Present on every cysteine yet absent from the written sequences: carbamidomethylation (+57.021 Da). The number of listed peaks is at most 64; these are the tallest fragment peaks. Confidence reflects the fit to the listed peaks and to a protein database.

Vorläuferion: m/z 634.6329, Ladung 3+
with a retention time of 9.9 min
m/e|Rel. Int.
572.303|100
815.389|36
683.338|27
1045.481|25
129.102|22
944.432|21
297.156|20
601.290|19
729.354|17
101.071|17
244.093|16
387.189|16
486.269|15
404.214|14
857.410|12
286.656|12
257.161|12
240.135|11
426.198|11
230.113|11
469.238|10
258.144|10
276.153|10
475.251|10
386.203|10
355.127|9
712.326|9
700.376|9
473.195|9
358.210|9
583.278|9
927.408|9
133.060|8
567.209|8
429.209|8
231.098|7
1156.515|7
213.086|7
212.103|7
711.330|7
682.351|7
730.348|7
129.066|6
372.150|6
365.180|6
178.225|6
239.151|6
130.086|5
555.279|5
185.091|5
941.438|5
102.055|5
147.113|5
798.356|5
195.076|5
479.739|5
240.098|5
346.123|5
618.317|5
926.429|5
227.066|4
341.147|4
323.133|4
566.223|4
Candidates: {"KQTQDQQTEDQPAQEK": "near certain"}
PTMs: none; Calculated monoisotopic mass: 1900.8763 Da; Cleavages seen: 13 of 15; Precursor neutral mass: 1900.877 Da; Residues whose order the peaks leave open: K1-Q2, D10-Q11
Identified fragments: 147.113 -> y1, 276.153 -> y2, 404.214 -> y3, 475.251 -> y4, 572.303 -> y5, 286.656 -> y5^2, 815.389 -> y7, 944.432 -> y8, 1045.481 -> y9, 257.161 -> b2, 358.210 -> b3, 486.269 -> b4, 601.290 -> b5, 729.354 -> b6, 365.180 -> b6^2, 857.410 -> b7, 429.209 -> b7^2, 129.102 -> y1-H2O, 130.086 -> y1-NH3, 258.144 -> y2-H2O, 386.203 -> y3-H2O, 387.189 -> y3-NH3, 555.279 -> y5-NH3, 682.351 -> y6-H2O, 683.338 -> y6-NH3, 798.356 -> y7-NH3, 926.429 -> y8-H2O, 927.408 -> y8-NH3, 1156.515 -> y10-NH3, 239.151 -> b2-H2O, 240.135 -> b2-NH3, 469.238 -> b4-NH3, 583.278 -> b5-H2O, 712.326 -> b6-NH3, 941.438 -> b8-NH3, 212.103 -> internal-QT-H2O, 213.086 -> internal-TE-H2O, 230.113 -> internal-QT, 231.098 -> internal-TE, 244.093 -> internal-QD, 297.156 -> internal-QPA, 341.147 -> internal-DQP, 346.123 -> internal-TED, 372.150 -> internal-QDQ, 426.198 -> internal-PAQE, 473.195 -> internal-QTQD, 101.071 -> immonium Q, 102.055 -> immonium E

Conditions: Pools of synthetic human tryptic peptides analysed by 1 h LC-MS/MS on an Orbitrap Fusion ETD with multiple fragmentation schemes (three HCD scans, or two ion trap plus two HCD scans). The sample: run type: standard. Fragmentation by HCD. Material: synthetic peptides.